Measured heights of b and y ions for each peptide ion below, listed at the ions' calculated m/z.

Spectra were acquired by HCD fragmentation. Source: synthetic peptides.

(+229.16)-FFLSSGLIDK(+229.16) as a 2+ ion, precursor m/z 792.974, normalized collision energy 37
376.276 100 y1
377.239 55 b1
491.303 29 y2
524.307 57 b2
604.387 18 y3
637.391 34 b3
717.471 6 y4
724.423 21 b4
774.492 17 y5
811.455 10 b5
861.524 19 y6
868.477 19 b6
948.556 35 y7
981.561 21 b7
1061.640 17 y8
1094.645 10 b8
1208.709 18 y9
1209.672 36 b9

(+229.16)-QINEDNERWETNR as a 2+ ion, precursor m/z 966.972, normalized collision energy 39
175.119 43 y1
289.162 9 y2
358.229 100 b1
390.210 36 y3
431.220 2 y6++
471.313 30 b2
519.252 11 y4
552.763 23 y8++
585.356 21 b3
610.276 5 y9++
614.810 8 b8++
705.331 28 y5
707.849 2 b9++
714.398 18 b4
731.819 3 y11++
772.371 9 b10++
788.361 5 y12++
822.894 3 b11++
829.425 63 b5
861.433 8 y6
879.916 15 b12++
943.468 10 b6
990.475 2 y7
1072.511 12 b7
1104.518 14 y8
1228.612 3 b8
1758.824 2 b12

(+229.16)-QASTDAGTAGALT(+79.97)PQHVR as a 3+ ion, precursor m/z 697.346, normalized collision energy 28
175.119 16 y1
274.187 11 y2
318.682 31 y5++
358.229 6 b1
409.189 4 y6++
411.246 16 y3
429.266 6 b2
465.731 10 y7++
501.250 17 y8++
516.298 25 b3
529.761 27 y9++
539.305 5 y4
565.279 18 y10++
615.803 5 y11++
617.346 10 b4
636.358 100 y5
644.314 9 y12++
679.832 5 y13++
732.373 45 b5
803.410 26 b6
817.372 12 y6
860.431 41 b7
908.925 4 b16++
930.456 20 y7
958.459 7 b17++
961.479 28 b8
1001.493 10 y8
1032.516 20 b9
1058.514 31 y9
1089.537 12 b10
1129.551 10 y10
1160.574 16 b11
1273.659 5 b12

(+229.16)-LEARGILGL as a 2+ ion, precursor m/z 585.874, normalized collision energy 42
132.102 37 y1
189.123 66 y2
302.207 17 y3
343.254 51 b1
350.221 57 b4++
378.732 37 b5++
435.274 29 b6++
472.297 97 b2
491.816 20 b7++
520.327 17 b8++
543.334 40 b3
628.414 6 y6
699.451 100 y7
756.457 6 b5
828.494 54 y8

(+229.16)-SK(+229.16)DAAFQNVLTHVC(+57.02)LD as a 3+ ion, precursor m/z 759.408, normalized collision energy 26
247.129 7 y2
395.247 70 b3++
407.159 53 y3
430.766 17 b4++
466.284 30 b5++
506.228 10 y4
539.818 17 b6++
603.848 23 b7++
643.287 33 y5
660.869 47 b8++
710.403 90 b9++
744.334 30 y6
766.945 93 b10++
817.469 100 b11++
857.419 17 y7
885.999 53 b12++
935.533 47 b13++
1015.548 7 b14++
1487.731 7 y13

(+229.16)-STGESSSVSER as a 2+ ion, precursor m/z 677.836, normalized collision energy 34
175.119 100 y1
304.162 7 y2
317.202 37 b1
391.194 8 y3
418.250 16 b2
475.271 6 b3
490.262 3 y4
577.294 7 y5
604.314 36 b4
664.326 7 y6
691.346 12 b5
751.358 30 y7
778.378 12 b6
865.410 29 b7
880.401 3 y8
937.422 17 y9
964.478 24 b8
1038.470 21 y10
1051.510 13 b9
1180.553 29 b10

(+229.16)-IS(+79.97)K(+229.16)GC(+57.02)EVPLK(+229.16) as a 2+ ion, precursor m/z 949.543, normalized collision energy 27
343.254 12 b1
376.276 33 y1
510.253 14 b2
586.413 100 y3
656.840 4 b7++
685.481 19 y4
694.920 13 y8++
761.909 3 b9++
778.420 6 y9++
814.524 5 y5
924.532 3 b4
1031.576 9 y7
1213.605 4 b6
1312.674 16 b7
1388.834 6 y8

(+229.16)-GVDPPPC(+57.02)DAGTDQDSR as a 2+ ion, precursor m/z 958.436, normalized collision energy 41
175.119 8 y1
262.151 52 y2
287.192 28 b1
377.178 2 y3
386.260 19 b2
501.287 100 b3
505.237 23 y4
598.340 7 b4
611.244 1 y11++
620.263 2 y5
659.770 2 y12++
695.393 1 b5
721.311 1 y6
778.333 4 y7
849.370 26 y8
964.397 3 y9
1124.427 2 y10
1221.480 6 y11
1318.533 4 y12
1415.586 17 y13

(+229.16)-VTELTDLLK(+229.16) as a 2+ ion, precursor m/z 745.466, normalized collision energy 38
329.239 87 b1
376.276 100 y1
430.286 28 b2
489.360 38 y2
559.329 64 b3
602.444 76 y3
672.413 31 b4
717.471 23 y4
773.461 15 b5
818.518 28 y5
888.488 70 b6
931.603 17 y6
1001.572 25 b7
1060.645 9 y7
1114.656 15 b8
1161.693 30 y8

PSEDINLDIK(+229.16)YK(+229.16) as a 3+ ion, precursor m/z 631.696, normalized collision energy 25
185.092 18 b2
314.135 6 b3
376.276 12 y1
429.162 29 b4
448.802 24 y3++
505.344 41 y4++
539.339 12 y2
542.246 18 b5
562.858 47 y5++
619.400 41 y6++
676.421 100 y7++
677.874 6 b10++
732.963 35 y8++
790.477 47 y9++
854.998 59 y10++
884.400 12 b8
898.514 82 y11++